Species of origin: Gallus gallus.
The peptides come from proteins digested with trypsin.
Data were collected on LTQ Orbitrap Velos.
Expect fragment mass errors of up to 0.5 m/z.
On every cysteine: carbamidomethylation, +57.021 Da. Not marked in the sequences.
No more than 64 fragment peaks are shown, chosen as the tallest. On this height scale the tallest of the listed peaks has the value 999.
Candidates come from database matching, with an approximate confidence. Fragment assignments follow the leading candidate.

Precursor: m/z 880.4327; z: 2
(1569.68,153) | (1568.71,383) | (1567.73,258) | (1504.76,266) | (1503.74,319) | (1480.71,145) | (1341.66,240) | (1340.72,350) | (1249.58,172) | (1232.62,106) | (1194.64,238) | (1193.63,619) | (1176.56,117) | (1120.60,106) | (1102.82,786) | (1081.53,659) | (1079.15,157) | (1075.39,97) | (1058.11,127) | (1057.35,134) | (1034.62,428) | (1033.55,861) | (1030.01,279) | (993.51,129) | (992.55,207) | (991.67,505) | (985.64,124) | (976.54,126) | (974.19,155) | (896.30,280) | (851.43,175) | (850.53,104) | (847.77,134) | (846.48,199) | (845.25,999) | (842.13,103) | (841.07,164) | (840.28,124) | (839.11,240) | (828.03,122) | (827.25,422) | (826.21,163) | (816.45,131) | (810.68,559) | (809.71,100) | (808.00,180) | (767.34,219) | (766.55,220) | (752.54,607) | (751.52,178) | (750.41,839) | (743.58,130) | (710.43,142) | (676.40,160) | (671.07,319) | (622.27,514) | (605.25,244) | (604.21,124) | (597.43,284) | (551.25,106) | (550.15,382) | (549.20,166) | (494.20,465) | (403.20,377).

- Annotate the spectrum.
  * 494.20 = y4
* 622.27 = y5
* 750.41 = y6
* 976.54 = y8
* 1033.55 = y9
* 1193.63 = y10
* 597.43 = y10^2
* 1340.72 = y11
* 671.07 = y11^2
* 1503.74 = y12
* 752.54 = y12^2
* 816.45 = y13^2
* 604.21 = y5-H2O
* 605.25 = y5-NH3
* 1176.56 = y10-NH3
* 403.20 = b3-NH3
* 549.20 = b4-H2O
* 550.15 = b4-NH3
* 1120.60 = b9-H2O
* 1249.58 = b10-NH3
* 1567.73 = b13-H2O
* 1568.71 = b13-NH3
* 551.25 = b4-NH3 13C
* 751.52 = y6 13C
* 1034.62 = y9 13C
* 1194.64 = y10 13C
* 1341.66 = y11 13C
* 1504.76 = y12 13C
* 1569.68 = b13-NH3 13C

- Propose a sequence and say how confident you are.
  {"QQYFCGILKQFGDR": 0.99}

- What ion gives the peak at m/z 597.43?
  Peak at m/z 597.43, assigned y10^2: the last 10 residues (CGILKQFGDR), charge 2+.

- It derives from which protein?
  Albumin (ALB, P19121), residues 224 to 237.

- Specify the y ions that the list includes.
  y4, y5, y6, y8, y9, y10, y11, y12 and y13.

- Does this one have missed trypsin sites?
  No cut occurred after K9, so the count is 1.